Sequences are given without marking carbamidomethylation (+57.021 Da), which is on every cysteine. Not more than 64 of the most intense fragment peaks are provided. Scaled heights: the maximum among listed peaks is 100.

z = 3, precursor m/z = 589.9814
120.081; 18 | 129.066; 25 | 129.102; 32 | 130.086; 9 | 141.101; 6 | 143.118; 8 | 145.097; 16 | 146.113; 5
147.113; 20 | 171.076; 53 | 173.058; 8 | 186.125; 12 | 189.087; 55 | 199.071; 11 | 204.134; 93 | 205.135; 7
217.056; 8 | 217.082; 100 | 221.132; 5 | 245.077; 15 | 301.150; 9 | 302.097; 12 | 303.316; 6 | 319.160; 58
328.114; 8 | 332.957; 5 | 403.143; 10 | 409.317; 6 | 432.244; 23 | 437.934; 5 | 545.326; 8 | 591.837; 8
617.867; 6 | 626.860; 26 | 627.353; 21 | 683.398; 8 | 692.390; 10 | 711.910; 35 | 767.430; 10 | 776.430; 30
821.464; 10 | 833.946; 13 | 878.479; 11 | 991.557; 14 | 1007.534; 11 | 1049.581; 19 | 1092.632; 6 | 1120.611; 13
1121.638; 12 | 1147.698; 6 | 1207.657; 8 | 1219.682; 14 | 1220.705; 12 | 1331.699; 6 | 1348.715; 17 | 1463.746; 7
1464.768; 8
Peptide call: TDEGIAYRGLFIIDGK, probability 99%
PTMs: none
Calculated monoisotopic mass: 1766.9203 Da
Precursor mass error: +1.2 ppm
Cleavages seen: 11 of 15
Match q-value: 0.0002
Taxon: Homo sapiens
Residues whose order the peaks leave open: A6-L10
Labelled peaks: 217.082 (b2), 204.134 (y2), 319.160 (y3), 189.087 (a2), 711.910 (y13++), 129.102 (y1-H2O), 776.430 (y14++), 626.860 (y11++), 432.244 (y4), 147.113 (y1), 120.081 (immonium F), 245.077 (internal-DE), 833.946 (y15++), 186.125 (y2-H2O), 302.097 (internal-DEG), 199.071 (b2-H2O), 403.143 (b4), 692.390 (y6), 767.430 (y14-H2O++), 130.086 (y1-NH3), 301.150 (y3-H2O), 545.326 (y5), 683.398 (y12++), 328.114 (b3-H2O)

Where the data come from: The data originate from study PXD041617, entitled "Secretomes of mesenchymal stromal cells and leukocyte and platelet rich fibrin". Biological source: Homo sapiens. Sample conditions: material: L-PRF conditioned medium; extract: conditioned medium, 3 kDa ultrafiltration. The digesting enzyme was trypsin. Measured on LTQ Orbitrap Elite (HCD).